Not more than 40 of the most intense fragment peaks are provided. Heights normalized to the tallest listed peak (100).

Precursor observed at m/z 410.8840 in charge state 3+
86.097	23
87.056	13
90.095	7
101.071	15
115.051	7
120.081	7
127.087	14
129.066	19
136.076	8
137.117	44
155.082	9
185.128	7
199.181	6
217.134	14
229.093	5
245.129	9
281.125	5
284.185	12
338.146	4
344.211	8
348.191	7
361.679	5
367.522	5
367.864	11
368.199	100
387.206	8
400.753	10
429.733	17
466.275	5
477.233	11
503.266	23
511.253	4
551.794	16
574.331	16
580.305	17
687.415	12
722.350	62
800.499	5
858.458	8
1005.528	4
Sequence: AGPFK[+8.0142]PNYYR[+10.0083] (99%)
Formula: C46[13C]12H81N9[15N]6O14 | Calculated monoisotopic mass: 1229.6312 Da | Precursor error: -0.8 ppm | Intensity explained: 59% | Bonds covered: 8 of 9 | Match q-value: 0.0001 | From protein: Adenosylhomocysteinase-like 1 (AhcyL1, Q9VZX9) | Position in protein: 511-520 | Measured neutral mass: 1229.630 Da | Order not fixed by the main ion series: P6-N7
Assigned peaks: 368.20 y8(3+), 722.35 y5, 503.27 y7(2+), 129.07 b2, 429.73 y6(2+), 580.31 y9(2+), 551.79 y8(2+), 101.07 a2, 87.06 imm N, 387.21 y9(3+), 136.08 imm Y, 858.46 y6, 120.08 imm F, 348.19 y2, 185.13 y1, 361.68 y5(2+), 1005.53 y7, 511.25 y3

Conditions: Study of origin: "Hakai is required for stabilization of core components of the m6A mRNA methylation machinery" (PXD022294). Species sampled: Drosophila melanogaster. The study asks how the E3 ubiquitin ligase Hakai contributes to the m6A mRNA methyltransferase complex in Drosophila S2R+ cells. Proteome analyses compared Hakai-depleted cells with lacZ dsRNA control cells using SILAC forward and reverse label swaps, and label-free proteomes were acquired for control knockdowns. Experimental condition: strain: S2R+; material: cells; silac mix: Hakai knockdown (heavy) vs lacZ control knockdown (light), forward. The digesting enzyme was trypsin. Instrument used: Q Exactive Plus. Fragmentation used: HCD.